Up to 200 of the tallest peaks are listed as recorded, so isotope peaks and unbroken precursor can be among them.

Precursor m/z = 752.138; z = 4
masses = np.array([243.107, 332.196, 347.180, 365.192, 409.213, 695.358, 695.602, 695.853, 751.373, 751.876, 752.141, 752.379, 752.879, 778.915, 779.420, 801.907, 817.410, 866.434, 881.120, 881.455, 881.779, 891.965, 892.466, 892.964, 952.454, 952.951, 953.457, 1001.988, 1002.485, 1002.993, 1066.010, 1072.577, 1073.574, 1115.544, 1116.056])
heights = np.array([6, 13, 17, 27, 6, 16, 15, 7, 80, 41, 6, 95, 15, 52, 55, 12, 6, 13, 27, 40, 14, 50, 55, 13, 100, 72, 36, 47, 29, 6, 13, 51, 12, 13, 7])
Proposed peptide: NIHPSKVVQVGDEVEVMVLDIDEERR
P(correct): 90%
Mods: none
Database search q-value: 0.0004
Protein's organism: Pseudomonas putida
Explained peaks: 952.454: y16 2+, 952.951: y16 2+ 13C, 1001.988: y17 2+, 881.455: y23 3+ 13C, 953.457: y16 2+ 13C2, 1002.485: y17 2+ 13C, 365.192: b3, 881.120: y23 3+, 347.180: b3-H2O, 695.358: y24 4+, 1066.010: y18 2+, 866.434: y14 2+, 1115.544: y19 2+, 801.907: y13 2+, 1002.993: y17 2+ 13C2, 409.213: y6 2+, 752.141: parent 4+, 817.410: y6

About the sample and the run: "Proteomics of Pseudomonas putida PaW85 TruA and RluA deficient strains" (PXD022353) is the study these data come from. Material from Pseudomonas putida KT2440 was analysed. Cleavage enzyme: trypsin. Instrument used: LTQ Orbitrap XL.